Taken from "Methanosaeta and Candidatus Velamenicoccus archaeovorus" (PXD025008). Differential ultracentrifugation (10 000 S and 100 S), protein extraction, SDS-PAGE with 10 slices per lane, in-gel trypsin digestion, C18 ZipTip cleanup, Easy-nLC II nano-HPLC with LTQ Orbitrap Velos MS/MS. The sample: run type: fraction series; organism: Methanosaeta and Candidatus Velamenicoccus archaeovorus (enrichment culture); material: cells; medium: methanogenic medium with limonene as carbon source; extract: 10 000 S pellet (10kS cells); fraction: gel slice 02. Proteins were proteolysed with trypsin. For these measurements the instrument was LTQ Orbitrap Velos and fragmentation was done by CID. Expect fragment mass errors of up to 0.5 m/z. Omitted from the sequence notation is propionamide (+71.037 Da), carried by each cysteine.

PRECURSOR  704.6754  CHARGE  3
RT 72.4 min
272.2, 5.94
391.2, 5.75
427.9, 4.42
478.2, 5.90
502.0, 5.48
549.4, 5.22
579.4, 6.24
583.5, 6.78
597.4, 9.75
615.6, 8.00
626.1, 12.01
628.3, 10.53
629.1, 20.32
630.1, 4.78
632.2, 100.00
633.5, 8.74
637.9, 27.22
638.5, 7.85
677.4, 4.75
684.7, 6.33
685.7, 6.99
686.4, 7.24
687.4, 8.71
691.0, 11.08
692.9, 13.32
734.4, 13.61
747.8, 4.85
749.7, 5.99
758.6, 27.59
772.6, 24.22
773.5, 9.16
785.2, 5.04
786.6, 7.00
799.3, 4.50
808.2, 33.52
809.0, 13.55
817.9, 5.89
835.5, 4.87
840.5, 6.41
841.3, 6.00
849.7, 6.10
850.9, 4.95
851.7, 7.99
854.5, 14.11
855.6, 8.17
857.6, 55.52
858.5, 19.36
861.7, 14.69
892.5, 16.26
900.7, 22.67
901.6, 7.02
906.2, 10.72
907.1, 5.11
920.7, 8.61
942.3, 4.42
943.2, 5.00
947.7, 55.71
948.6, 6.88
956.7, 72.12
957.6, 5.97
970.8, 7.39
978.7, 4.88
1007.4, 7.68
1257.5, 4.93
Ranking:
  AEPVSLFIDTFGTGQASDEK, probability 0.99
PTMs: none
Share of listed intensity explained: 36%
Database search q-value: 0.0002
Measured neutral mass: 2111.004 Da
Order not fixed by the main ion series: A1-E2, P3-L6, F7-I8, D9-F11, D18-K20
Annotation:
y3	391.2
y4	478.2
y5	549.4
b6-H2O	579.4
b6	597.4
y12++	628.3
y6	677.4
y7	734.4
y14++	758.6
y8	835.5
b8	857.6
b17++	861.7
y9	892.5
y18-H2O++	947.7
y18++	956.7